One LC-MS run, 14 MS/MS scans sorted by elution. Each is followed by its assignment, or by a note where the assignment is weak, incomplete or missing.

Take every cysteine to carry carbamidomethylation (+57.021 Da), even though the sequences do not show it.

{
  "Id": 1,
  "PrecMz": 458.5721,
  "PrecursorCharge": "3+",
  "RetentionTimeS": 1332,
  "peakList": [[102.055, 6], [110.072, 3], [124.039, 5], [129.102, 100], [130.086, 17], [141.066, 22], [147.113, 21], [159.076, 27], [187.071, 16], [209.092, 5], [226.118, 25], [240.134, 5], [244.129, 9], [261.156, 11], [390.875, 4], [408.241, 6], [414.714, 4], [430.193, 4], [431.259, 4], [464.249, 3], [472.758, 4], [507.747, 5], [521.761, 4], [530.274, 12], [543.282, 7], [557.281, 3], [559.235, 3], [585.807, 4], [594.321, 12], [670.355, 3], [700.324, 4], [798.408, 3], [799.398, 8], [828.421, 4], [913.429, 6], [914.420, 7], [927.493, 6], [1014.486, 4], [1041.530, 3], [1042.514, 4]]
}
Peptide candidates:
1. GEKDELRDAVNK - 0.99
Formula: C56H96N18O22; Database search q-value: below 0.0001
Interpreted peaks: y1-H2O at 129.10, a2 at 159.08, y1 at 147.11, y1-NH3 at 130.09, b2 at 187.07, y9^2+ at 530.27, y10^2+ at 594.32, y2 at 261.16, y2-NH3 at 244.13, y7^2+ at 408.24, imm(E) at 102.06, y8-NH3 at 927.49, b9^2+ at 507.75, b7 at 828.42, b4 at 430.19, y9-NH3^2+ at 521.76, y9-NH3 at 1042.51, b7^2+ at 414.71, b9 at 1014.49, y8^2+ at 472.76, y4 at 431.26, y10-NH3^2+ at 585.81, b10^2+ at 557.28, b5 at 559.24, y9-H2O at 1041.53, y8-NH3^2+ at 464.25

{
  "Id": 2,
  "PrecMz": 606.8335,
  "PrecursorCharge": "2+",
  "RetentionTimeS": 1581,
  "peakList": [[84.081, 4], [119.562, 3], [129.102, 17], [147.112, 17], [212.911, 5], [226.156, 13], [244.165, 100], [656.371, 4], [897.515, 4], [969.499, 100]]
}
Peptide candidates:
1. RVEITGPTDPK - 0.90
Formula: C52H89N15O18; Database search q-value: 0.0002
Interpreted peaks: b9 at 969.50, y2 at 244.17, y1 at 147.11, y1-H2O at 129.10, y2-H2O at 226.16, b6 at 656.37, imm(K-NH3) at 84.08

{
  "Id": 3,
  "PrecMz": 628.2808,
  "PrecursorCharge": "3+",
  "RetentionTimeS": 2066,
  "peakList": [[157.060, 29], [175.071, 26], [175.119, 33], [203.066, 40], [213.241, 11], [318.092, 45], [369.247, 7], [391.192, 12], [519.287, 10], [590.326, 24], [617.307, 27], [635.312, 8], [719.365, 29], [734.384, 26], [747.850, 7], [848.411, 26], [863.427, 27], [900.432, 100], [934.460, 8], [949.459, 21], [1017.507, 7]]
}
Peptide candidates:
1. SDDATIDQHPADSAFHR - 0.90
Formula: C78H115N25O30; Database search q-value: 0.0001
Interpreted peaks: y8 at 900.43, b3 at 318.09, b2 at 203.07, y1 at 175.12, y5 at 617.31, a2 at 175.07, y13^2+ at 747.85
Likely interfering peptide: YRDVTVEATEEAKSER, charge 3, m/z 628.31; its peaks: y3 at 391.19, y4 at 519.29, y5 at 590.33, b5 at 635.31, y6 at 719.37, b6 at 734.38, y7 at 848.41, b7 at 863.43, b8 at 934.46, y8 at 949.46

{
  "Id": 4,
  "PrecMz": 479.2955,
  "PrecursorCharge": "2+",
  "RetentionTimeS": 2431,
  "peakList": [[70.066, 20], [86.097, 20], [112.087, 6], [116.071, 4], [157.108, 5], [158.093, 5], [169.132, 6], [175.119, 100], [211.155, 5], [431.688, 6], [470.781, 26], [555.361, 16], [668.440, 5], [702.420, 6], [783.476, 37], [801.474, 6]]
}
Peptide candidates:
1. RVSLVLDR - 0.99
Formula: C41H76N14O12; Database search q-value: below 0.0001
Interpreted peaks: y1 at 175.12, b7 at 783.48, prec-NH3^2+ at 470.78, imm(L/I) at 86.10, b5 at 555.36, y6 at 702.42, y7 at 801.47, imm(R-NH3) at 112.09, b6 at 668.44, y1-H2O at 157.11, y1-NH3 at 158.09

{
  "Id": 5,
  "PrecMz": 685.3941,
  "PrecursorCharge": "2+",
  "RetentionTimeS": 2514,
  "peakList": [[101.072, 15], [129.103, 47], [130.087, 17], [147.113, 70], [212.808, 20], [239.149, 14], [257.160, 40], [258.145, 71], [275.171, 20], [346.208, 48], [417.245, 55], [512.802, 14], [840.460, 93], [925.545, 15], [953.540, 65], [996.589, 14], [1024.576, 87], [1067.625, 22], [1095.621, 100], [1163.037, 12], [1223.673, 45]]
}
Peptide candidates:
1. LVRAEAEAIAAQK - 0.90
Formula: C59H104N18O19; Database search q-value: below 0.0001; Protein: Small ribosomal subunit protein uS5 (rpsE, A0A4Y4B1K9)
Interpreted peaks: b11 at 1095.62, b8 at 840.46, b10 at 1024.58, y2-NH3 at 258.15, y1 at 147.11, b9 at 953.54, y4 at 417.25, y3 at 346.21, y1-H2O at 129.10, b12 at 1223.67, y2-H2O at 257.16, a11 at 1067.63, y2 at 275.17, y1-NH3 at 130.09, imm(Q) at 101.07, a9 at 925.55, a10 at 996.59

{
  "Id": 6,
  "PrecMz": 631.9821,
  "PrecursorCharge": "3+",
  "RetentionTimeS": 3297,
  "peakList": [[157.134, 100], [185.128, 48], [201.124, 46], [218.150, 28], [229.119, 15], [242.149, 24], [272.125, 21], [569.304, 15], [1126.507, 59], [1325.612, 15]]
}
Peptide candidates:
1. ALGVDIAQGQDDAAHVDAK - 0.90
Formula: C79H128N24O30; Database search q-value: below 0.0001
Interpreted peaks: a2 at 157.13, y11 at 1126.51, b2 at 185.13, y2-NH3 at 201.12, y2 at 218.15, b3 at 242.15, int. GVD at 272.13, int. DI at 229.12, y5 at 569.30

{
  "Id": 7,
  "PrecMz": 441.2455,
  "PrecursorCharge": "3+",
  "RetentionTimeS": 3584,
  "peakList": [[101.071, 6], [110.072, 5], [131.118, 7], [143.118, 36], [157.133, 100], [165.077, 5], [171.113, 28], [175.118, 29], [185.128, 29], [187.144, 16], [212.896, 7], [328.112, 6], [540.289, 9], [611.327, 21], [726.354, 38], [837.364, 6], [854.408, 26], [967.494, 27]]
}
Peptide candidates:
1. AIAVLQDAHLDR - 0.99
Formula: C57H96N18O18; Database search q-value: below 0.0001; Protein: Pyrroline-5-carboxylate reductase (proC, A0AAJ5VCL2)
Interpreted peaks: a2 at 157.13, y6 at 726.35, int. AV-CO at 143.12, b2 at 185.13, y1 at 175.12, int. AV at 171.11, y8 at 967.49, y7 at 854.41, y5 at 611.33, y4 at 540.29, imm(Q) at 101.07, imm(H) at 110.07

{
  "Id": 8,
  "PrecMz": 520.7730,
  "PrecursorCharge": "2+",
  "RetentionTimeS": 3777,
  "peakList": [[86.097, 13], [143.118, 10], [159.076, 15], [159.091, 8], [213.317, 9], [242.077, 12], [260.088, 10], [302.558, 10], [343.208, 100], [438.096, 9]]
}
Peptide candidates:
1. DGSLLPDPRA - 0.60
Interpreted peaks: y3 at 343.21, imm(L/I) at 86.10, b3-H2O at 242.08, b3 at 260.09

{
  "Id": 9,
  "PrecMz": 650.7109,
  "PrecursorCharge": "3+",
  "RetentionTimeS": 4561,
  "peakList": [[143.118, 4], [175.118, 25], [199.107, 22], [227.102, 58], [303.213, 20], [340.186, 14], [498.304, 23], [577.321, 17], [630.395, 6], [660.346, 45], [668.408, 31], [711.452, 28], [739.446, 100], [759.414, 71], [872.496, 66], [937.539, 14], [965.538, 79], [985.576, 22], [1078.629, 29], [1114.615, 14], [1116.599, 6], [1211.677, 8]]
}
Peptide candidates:
1. RLIDLGAPEIIVNNEKR - 0.99
Formula: C85H148N26O26; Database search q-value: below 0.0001
Interpreted peaks: b7 at 739.45, b9 at 965.54, y6 at 759.41, y7 at 872.50, int. PE at 227.10, y5 at 660.35, b6 at 668.41, b10 at 1078.63, a7 at 711.45, y1 at 175.12, b4 at 498.30, y8 at 985.58, int. PE-CO at 199.11, y2 at 303.21, int. PEI at 340.19, y9 at 1114.62, y10 at 1211.68

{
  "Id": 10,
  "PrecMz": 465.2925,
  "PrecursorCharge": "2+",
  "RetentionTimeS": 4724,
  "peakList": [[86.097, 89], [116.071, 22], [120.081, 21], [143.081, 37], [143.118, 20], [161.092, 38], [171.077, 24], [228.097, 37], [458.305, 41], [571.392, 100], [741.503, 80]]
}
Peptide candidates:
1. STGILAVLR - 0.90
Formula: C41H76N12O12; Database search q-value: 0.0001; Protein: 2-dehydro-3-deoxy-phosphogluconate aldolase (kdgA, A0A4Y4B9K8)
Interpreted peaks: y5 at 571.39, imm(L/I) at 86.10, y7 at 741.50, y4 at 458.31, a2 at 161.09, b3-H2O at 228.10, b2-H2O at 171.08

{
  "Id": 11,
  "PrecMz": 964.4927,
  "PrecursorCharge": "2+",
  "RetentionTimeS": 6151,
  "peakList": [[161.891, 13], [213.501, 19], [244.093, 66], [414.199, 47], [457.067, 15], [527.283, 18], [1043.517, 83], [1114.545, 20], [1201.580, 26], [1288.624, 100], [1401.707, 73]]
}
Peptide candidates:
1. DQLGIISSAPEVEELAEK - 0.90
Formula: C83H138N20O32; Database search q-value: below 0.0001; Protein: Glycerol kinase GlpK (glpK, A0ACD4B1M4)
Interpreted peaks: y12 at 1288.62, y9 at 1043.52, y13 at 1401.71, b2 at 244.09, b4 at 414.20, y11 at 1201.58, y10 at 1114.55, b5 at 527.28

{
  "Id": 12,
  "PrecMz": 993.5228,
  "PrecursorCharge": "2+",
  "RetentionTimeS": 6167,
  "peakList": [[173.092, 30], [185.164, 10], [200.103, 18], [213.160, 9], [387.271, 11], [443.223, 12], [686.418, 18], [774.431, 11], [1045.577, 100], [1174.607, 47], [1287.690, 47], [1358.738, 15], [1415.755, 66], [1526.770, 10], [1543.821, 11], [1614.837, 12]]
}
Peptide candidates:
1. TAAQAQGAIEPFDAIDVIR - 0.99
Formula: C87H140N24O29; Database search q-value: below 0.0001
Interpreted peaks: y9 at 1045.58, y13 at 1415.76, y10 at 1174.61, y11 at 1287.69, b2 at 173.09, int. AQ at 200.10, y6 at 686.42, y12 at 1358.74, b5 at 443.22, y15 at 1614.84, y3 at 387.27, y14 at 1543.82, y14-NH3 at 1526.77, int. VI-CO at 185.16, int. VI at 213.16

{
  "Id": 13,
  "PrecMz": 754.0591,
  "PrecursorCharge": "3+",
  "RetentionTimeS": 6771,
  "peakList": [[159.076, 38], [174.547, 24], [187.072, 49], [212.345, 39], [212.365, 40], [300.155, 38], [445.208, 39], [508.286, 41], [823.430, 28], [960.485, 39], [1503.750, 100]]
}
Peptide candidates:
1. DALTGVSLPFAEVHISDVYAR - 0.90
Formula: C102H158N26O32; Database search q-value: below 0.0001; Protein: Type II 3-dehydroquinate dehydratase (aroQ, A0ACD4BAY3)
Interpreted peaks: y13 at 1503.75, b2 at 187.07, y4 at 508.29, y8 at 960.49, int. PFAE at 445.21, a2 at 159.08, b3 at 300.16, y7 at 823.43

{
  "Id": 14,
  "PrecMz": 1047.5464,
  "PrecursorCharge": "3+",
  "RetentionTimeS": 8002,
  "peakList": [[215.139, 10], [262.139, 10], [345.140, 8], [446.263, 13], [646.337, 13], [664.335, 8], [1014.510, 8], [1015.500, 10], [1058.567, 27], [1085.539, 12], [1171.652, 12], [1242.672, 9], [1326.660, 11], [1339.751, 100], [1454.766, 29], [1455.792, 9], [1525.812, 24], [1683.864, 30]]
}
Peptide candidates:
1. EIDSKEQIAATASISAADPAIGELIAEAIDK - 0.45
2. EVESKEQIAATASISAADPAIGELIAEAIDK - 0.45
The fragments do not clearly separate these candidates.
Interpreted peaks (best match): y13 at 1339.75, y17 at 1683.86, y14 at 1454.77, y10 at 1058.57, y15 at 1525.81, y4 at 446.26, y6 at 646.34, y11 at 1171.65, b10 at 1085.54, b13-H2O at 1326.66, a2 at 215.14, y2 at 262.14, y12 at 1242.67, b9 at 1014.51, b13-NH3^2+ at 664.34, int. SAAD at 345.14

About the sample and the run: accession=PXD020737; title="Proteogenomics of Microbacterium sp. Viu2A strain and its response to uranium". Sample source (organism): Microbacterium sp. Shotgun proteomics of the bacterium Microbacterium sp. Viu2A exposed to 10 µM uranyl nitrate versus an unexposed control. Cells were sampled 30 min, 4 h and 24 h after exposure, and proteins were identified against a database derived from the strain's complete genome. Enzyme: trypsin. Instrument = Q Exactive HF.